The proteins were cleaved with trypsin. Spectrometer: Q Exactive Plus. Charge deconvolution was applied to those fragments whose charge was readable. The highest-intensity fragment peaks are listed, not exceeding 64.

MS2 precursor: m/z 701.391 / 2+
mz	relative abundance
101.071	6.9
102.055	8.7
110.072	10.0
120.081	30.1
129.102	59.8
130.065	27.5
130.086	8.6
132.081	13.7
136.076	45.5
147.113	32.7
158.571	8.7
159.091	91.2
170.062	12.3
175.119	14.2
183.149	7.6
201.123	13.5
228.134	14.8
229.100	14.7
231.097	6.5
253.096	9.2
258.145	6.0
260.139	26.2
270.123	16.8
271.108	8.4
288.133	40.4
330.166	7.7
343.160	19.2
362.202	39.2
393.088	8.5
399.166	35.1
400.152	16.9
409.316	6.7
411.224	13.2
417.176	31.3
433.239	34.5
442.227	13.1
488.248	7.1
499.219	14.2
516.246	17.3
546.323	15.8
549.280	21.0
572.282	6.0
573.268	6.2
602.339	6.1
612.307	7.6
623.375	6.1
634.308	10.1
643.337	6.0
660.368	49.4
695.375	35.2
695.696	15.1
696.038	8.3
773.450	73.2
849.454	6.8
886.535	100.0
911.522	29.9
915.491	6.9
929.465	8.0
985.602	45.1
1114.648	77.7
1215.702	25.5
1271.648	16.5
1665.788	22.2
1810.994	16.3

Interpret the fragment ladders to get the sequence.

The 2+ precursor at m/z 701.391 corresponds to a neutral mass of 1400.767 Da.

y series, read from the C-terminus, beginning at water plus a proton (19.018):
y1 147.113: +128.095 = K
y3 362.202: +215.089 = tentatively N + T, or Q + S, order unknown
y4 433.239: +71.037 = A
y5 546.323: +113.084 = L/I
y6 660.368: +114.045 = N
y7 773.450: +113.082 = L/I
y8 886.535: +113.085 = L/I
y9 985.602: +99.067 = V
y10 1114.648: +129.046 = E
y11 1215.702: +101.054 = T
Remainder from the last y ion to MH+: 186.07 = W

Reading the b ions from the N-terminus, with a proton (1.007) as the start:
b2 288.133: +287.126 = tentatively M + R, or T + W, order unknown
b3 417.176: +129.043 = E
b4 516.246: +99.070 = V

Reading, N- to C-terminus: WTEVLLNLA[gap 215.089]K (unresolved stretches are given as masses). Mass does not tell L from I, so L stands for either.

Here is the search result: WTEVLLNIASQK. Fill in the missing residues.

Gap 215.089 -> SQ (215.091)
Peptide mass: 1400.766 Da (calculated).

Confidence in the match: almost certain
Marked peaks:
mz,ion
886.535,y8
159.091,immonium W
1114.648,y10
773.450,y7
129.102,y1-H2O
660.368,y6
985.602,y9
288.133,b2
362.202,y3
399.166,b3-H2O
433.239,y4
147.113,y1
417.176,b3
260.139,a2
1215.702,y11
516.246,b4
270.123,b2-H2O
546.323,y5
228.134,internal LN
102.055,immonium E
130.086,y1-NH3
330.166,internal TEV
488.248,a4
101.071,immonium Q
231.097,internal TE
643.337,y6-NH3
258.145,y2-NH3